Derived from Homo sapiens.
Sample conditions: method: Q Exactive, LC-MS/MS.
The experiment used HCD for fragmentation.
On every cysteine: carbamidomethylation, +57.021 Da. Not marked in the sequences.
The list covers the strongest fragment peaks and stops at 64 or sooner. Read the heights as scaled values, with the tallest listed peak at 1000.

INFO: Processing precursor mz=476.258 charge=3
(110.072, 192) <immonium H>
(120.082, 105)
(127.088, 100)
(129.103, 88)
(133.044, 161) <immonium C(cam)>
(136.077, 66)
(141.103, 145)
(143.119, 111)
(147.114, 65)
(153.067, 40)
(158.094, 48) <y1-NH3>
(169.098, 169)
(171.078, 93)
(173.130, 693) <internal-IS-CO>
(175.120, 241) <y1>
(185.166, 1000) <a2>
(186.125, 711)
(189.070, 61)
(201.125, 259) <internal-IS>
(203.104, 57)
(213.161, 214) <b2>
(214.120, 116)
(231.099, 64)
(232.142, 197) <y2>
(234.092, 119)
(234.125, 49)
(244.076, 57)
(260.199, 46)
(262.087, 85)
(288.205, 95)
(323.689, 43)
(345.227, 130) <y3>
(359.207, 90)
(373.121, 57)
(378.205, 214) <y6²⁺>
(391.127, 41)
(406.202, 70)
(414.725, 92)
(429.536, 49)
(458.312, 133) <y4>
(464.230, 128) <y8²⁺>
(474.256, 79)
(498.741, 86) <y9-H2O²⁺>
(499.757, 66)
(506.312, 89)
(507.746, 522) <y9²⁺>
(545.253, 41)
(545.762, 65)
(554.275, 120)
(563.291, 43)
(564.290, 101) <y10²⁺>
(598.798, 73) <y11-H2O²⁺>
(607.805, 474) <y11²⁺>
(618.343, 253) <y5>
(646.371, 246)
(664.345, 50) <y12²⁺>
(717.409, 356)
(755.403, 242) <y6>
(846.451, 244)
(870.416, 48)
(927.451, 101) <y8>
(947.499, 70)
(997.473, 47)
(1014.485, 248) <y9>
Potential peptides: {"VISLSGDHCIIGR": 0.99}
Formula: C60H103N19O19S
Calculated mass: 1425.7398 Da
Protein: Superoxide dismutase [Cu-Zn] (SOD1, P00441)
Neutral mass: 1425.752 Da